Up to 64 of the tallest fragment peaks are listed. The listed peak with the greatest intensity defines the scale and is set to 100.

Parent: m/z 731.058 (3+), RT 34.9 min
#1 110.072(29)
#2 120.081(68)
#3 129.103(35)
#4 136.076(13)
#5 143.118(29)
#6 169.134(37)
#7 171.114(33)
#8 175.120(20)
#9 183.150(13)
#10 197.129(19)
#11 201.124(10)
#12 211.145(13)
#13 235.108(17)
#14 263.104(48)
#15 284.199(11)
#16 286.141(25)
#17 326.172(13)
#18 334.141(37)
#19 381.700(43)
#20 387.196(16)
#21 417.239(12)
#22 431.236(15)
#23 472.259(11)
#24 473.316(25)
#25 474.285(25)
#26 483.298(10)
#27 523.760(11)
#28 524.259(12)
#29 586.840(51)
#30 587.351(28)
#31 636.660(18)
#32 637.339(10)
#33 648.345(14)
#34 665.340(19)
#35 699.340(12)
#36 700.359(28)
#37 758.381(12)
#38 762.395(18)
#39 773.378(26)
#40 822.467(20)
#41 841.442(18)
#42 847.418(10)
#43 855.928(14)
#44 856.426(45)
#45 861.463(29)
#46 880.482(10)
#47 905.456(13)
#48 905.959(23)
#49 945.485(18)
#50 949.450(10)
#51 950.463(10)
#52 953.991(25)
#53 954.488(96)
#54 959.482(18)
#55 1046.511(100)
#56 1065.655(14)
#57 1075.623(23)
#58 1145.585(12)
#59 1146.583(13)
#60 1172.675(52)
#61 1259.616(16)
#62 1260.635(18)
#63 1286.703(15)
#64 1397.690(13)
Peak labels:
m/z 120.081: imm(F)
m/z 129.103: y1-H2O
m/z 235.108: a2
m/z 263.104: b2
m/z 286.141: internal-DAV
m/z 326.172: internal-DPL
m/z 334.141: b3
m/z 472.259: internal-PLFN
m/z 473.316: y4
m/z 586.840: y11++
m/z 758.381: b7
m/z 822.467: y15++
m/z 905.456: b8
m/z 1075.623: y10
m/z 1172.675: y11
m/z 1286.703: y12
Candidates:
* FDAVDPLFNPPASTFVPTKK (90%)
PTMs: none
Formula: C104H155N23O29
Intensity explained: 31%
Bond coverage: 8 of 19
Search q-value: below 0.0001
From protein: Acetylornithine deacetylase/succinyl-diaminopimelate desuccinylase family protein (DVU_1827, Q72B12)
Protein positions: 245-264
Precursor neutral mass: 2190.152 Da

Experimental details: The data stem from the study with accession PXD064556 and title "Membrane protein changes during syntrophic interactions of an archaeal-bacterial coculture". The study covers Nitratidesulfovibrio vulgaris str. Hildenborough and Methanococcus maripaludis S2. Conditions of this sample: material: whole cells; medium: CCMA medium, anaerobic, 37 °C; time: stationary phase. enzyme=trypsin. Mass spectrometer: Orbitrap Exploris 480. Fragmentation method: HCD.